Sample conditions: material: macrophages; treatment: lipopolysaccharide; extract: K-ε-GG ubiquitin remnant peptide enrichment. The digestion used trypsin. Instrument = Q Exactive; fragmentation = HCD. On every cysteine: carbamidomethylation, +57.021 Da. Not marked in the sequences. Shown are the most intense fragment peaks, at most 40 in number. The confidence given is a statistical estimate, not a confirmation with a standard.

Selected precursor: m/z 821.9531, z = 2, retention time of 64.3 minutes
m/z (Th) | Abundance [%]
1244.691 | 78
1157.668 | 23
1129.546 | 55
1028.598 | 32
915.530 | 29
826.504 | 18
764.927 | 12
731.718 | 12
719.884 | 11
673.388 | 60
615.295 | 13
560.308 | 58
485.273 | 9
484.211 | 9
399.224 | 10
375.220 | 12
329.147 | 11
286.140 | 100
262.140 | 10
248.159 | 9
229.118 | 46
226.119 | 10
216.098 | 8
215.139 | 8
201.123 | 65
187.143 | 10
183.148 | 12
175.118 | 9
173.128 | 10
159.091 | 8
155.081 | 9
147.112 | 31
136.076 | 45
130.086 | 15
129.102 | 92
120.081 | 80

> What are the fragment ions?
- y1-18, 129.10
- y1-17, 130.09
- y1, 147.11
- a2, 201.12
- b2, 229.12
- y2, 262.14
- b3, 286.14
- y3, 375.22
- b4, 399.22
- y4-18, 485.27
- y5, 560.31
- b6, 615.30
- y6, 673.39
- y7, 915.53
- y8, 1028.60
- y9, 1157.67
- y10, 1244.69

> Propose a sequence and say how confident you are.
DLGLSELK(+114.04)IGQIDK 99%

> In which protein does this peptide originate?
ATP-dependent zinc metalloprotease YME1L1 (Yme1l1, O88967), residues 62 to 75.